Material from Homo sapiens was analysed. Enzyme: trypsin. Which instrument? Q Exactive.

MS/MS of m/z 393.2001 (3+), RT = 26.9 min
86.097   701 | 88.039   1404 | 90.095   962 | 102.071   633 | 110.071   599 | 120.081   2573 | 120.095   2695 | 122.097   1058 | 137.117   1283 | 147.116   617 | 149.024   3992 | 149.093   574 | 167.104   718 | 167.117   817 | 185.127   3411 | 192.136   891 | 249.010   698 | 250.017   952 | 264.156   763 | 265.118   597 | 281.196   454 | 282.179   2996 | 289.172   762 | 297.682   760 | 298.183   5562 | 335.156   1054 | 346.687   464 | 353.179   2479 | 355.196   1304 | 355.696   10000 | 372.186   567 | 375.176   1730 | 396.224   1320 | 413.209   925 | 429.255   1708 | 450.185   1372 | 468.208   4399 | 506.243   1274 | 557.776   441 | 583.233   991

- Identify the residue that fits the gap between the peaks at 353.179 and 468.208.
  Subtraction gives 115.029, which matches the residue mass of aspartate (D) (115.027).

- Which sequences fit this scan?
  R(+10)ADDDR(+10)FPR(+10)
ID confidence: confident, 99%
Alternative assignments: nothing close

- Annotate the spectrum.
  355.696  y5²⁺
298.183  y4²⁺
468.208  b4
185.127  y1
282.179  y2
120.081  imm. F
353.179  b3
375.176  b6²⁺
88.039  imm. D
506.243  y8²⁺
583.233  b5
413.209  y6²⁺
167.117  y1-H2O
346.687  y5-H2O²⁺

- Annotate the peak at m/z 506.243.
  That's y8²⁺ at m/z 506.243, in other words the last 8 residues (ADDDRFPR), charge 2+.

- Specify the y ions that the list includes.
  y1, y2, y4, y5, y6 and y8.